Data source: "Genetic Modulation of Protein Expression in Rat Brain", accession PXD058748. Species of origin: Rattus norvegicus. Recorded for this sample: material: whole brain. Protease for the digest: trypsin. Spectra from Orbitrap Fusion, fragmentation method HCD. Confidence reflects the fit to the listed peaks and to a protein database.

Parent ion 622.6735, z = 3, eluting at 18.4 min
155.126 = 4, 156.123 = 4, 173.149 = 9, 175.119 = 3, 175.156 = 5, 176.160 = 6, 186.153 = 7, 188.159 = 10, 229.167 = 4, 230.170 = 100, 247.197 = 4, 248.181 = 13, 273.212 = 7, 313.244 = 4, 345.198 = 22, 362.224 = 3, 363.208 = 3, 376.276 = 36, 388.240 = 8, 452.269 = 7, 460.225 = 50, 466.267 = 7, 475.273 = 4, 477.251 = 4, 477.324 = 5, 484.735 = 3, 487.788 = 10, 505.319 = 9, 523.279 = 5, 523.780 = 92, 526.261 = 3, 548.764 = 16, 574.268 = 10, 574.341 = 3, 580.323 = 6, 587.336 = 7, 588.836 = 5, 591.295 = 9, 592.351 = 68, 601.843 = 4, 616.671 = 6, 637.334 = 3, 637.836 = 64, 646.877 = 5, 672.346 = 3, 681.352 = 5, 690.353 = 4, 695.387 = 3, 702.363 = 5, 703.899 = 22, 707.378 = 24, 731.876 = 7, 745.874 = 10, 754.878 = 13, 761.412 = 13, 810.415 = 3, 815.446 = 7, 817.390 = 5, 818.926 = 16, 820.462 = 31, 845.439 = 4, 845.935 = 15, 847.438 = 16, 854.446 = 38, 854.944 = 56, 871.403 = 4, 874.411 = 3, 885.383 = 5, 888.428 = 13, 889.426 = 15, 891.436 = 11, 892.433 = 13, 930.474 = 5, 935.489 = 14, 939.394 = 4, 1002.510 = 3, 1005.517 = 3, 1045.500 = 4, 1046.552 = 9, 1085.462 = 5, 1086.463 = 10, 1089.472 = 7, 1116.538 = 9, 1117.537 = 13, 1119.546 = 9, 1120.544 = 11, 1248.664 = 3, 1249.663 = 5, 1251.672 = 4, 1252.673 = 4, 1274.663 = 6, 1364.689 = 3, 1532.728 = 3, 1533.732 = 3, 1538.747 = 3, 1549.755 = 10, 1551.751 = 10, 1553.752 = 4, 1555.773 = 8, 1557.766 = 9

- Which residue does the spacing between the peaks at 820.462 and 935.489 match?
  Spacing 115.027 -> aspartate (D), residue mass 115.027.

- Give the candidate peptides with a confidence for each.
  [+229.1629]-DDNK[+229.1629]DIDSEK[+229.1629] (prob. 99%)

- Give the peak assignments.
  230.170 whole tag, 345.198 b1, 376.276 y1, 460.225 b2, 466.267 b4(2+), 505.319 y2, 523.780 b5(2+), 574.268 b3, 574.341 y3-H2O, 580.323 b6(2+), 587.336 DNK[+229.1629] internal, 592.351 y3, 616.671 prec-H2O(3+), 637.836 b7(2+), 646.877 y7(2+), 672.346 b8-H2O(2+), 681.352 b8(2+), 690.353 y4-NH3, 695.387 y8-NH3(2+), 702.363 DNK[+229.1629]D internal, 703.899 y8(2+), 707.378 y4, 745.874 b9(2+), 761.412 y9(2+), 820.462 y5, 935.489 y6, 1046.552 b5, 1274.663 b7

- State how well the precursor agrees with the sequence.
  The calculated m/z comes out at 622.6735, for an error of 0.0 ppm.

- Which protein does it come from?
  Transcription elongation regulator 1 (Tcerg1, A0ABK0LU61), residues 642 to 651.

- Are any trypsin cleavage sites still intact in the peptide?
  1 missed: after K4.

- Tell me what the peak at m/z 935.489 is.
  The ion y6 accounts for m/z 935.489: the last 6 residues (DIDSEK), charge 1+.